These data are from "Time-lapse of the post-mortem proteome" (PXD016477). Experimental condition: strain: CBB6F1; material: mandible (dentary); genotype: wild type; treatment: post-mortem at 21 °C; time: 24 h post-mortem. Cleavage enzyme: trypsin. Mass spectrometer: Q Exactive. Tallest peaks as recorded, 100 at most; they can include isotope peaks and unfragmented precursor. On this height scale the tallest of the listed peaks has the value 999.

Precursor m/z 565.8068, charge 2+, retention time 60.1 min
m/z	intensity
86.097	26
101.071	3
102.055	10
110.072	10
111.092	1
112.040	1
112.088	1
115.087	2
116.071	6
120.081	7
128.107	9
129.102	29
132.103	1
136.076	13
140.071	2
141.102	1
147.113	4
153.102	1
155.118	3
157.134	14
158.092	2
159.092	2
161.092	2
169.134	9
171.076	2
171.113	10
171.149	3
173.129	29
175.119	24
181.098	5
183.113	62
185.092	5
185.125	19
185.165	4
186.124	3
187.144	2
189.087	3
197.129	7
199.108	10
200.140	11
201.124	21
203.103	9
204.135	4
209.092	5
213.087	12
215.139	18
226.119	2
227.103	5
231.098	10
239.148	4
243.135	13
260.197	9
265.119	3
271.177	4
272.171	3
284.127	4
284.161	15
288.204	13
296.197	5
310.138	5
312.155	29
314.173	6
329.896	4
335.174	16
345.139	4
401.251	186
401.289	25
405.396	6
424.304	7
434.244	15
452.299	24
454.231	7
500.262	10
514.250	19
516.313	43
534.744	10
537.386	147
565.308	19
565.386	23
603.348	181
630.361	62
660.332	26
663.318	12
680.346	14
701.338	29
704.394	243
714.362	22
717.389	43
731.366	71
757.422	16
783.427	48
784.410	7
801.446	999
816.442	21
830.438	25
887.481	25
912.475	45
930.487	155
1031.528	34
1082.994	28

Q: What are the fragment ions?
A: 86.097 -> immonium L/I; 102.055 -> immonium E; 112.088 -> immonium R-NH3; 158.092 -> y1-NH3; 161.092 -> int(TS-CO); 171.076 -> int(TS-H2O); 171.113 -> int(PT-CO); 173.129 -> a2; 175.119 -> y1; 181.098 -> int(PT-H2O); 183.113 -> b2-H2O; 189.087 -> int(TS); 199.108 -> int(PT); 201.124 -> b2; 203.103 -> int(TE-CO); 209.092 -> int(EP-H2O); 213.087 -> int(TE-H2O); 227.103 -> int(EP); 231.098 -> int(TE); 271.177 -> y2-NH3; 288.204 -> y2; 312.155 -> b3-H2O; 401.289 -> y3; 514.250 -> int(PTSDI); 516.313 -> y4; 603.348 -> y5; 704.394 -> y6; 783.427 -> y7-H2O; 784.410 -> y7-NH3; 801.446 -> y7; 912.475 -> y8-H2O; 930.487 -> y8; 1031.528 -> y9

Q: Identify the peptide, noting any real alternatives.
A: VTEPTSDILR 99%